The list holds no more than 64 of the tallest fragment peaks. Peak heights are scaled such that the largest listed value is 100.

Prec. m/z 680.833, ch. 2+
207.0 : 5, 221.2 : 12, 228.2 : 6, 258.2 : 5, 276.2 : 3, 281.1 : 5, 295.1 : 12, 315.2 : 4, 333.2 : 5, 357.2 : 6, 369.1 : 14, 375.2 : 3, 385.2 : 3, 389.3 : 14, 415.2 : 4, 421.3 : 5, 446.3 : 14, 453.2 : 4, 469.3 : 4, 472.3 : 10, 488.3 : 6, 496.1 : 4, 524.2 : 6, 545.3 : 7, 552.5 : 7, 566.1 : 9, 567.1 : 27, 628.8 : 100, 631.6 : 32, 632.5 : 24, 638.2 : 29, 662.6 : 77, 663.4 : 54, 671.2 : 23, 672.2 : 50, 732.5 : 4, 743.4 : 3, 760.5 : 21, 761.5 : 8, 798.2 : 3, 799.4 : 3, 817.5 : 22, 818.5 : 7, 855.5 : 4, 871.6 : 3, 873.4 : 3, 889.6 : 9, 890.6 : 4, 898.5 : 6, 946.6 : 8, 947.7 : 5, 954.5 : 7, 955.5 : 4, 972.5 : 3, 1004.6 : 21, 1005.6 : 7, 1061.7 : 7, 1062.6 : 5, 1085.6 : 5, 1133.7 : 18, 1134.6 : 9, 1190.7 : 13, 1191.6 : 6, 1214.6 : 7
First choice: (cam)-LGEDEGNTVLEK
Certainty: moderate
Observed mass: 1359.651 Da
Assignments: 228.2 = b2; 258.2 = y2-H2O; 276.2 = y2; 357.2 = b3; 389.3 = y3; 472.3 = b4; 488.3 = y4; 672.2 = p-H2O(2+); 743.4 = y7-NH3; 760.5 = y7; 761.5 = y7 iso1; 855.5 = b8-H2O; 871.6 = y8-H2O; 873.4 = b8; 889.6 = y8; 890.6 = y8 iso1; 954.5 = b9-H2O; 972.5 = b9; 1004.6 = y9; 1005.6 = y9 iso1; 1085.6 = b10; 1133.7 = y10; 1134.6 = y10 iso1; 1190.7 = y11; 1191.6 = y11 iso1; 1214.6 = b11

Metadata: Derived from Saccharomyces cerevisiae. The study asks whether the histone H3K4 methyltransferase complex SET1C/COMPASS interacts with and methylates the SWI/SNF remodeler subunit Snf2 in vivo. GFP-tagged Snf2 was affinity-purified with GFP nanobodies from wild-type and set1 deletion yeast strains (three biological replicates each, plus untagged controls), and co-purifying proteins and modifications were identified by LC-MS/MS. Recorded for this sample: material: Snf2-GFP affinity purification; extract: GFP nanobody pull-down, in-gel trypsin digest. Peptides were produced with trypsin as the protease. Spectra from Orbitrap Fusion. Fragments were measured at unit resolution, so match them within 0.5 m/z.